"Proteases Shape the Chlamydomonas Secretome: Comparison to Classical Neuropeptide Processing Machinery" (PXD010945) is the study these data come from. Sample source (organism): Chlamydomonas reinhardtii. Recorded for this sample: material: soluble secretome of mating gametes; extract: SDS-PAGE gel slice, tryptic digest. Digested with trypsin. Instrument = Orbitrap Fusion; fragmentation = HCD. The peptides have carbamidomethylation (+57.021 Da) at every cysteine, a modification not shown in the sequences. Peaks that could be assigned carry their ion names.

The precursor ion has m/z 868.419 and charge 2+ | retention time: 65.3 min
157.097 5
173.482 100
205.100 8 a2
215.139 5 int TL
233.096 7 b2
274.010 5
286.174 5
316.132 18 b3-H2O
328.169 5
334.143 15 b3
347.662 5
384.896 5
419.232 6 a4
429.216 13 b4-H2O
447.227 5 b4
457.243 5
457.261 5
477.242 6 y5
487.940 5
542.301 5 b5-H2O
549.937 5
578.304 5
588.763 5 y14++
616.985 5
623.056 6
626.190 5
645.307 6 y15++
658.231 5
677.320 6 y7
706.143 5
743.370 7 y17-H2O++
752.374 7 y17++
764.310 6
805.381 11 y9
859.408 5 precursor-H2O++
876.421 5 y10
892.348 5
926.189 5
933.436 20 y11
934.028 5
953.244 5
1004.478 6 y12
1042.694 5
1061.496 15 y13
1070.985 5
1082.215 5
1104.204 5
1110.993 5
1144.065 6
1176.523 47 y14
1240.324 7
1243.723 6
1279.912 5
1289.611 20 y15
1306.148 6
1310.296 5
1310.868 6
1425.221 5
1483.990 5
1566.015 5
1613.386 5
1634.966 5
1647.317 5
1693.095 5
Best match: TMTLLN[Deamidated]GAGAGAAEGSASR 99%
PTMs: deamidation on N6
Explained intensity: 45%
Source protein: Serpin domain-containing protein (CHLRE_16g679550v5, A0A2K3CV60)
Neutral mass: 1734.823 Da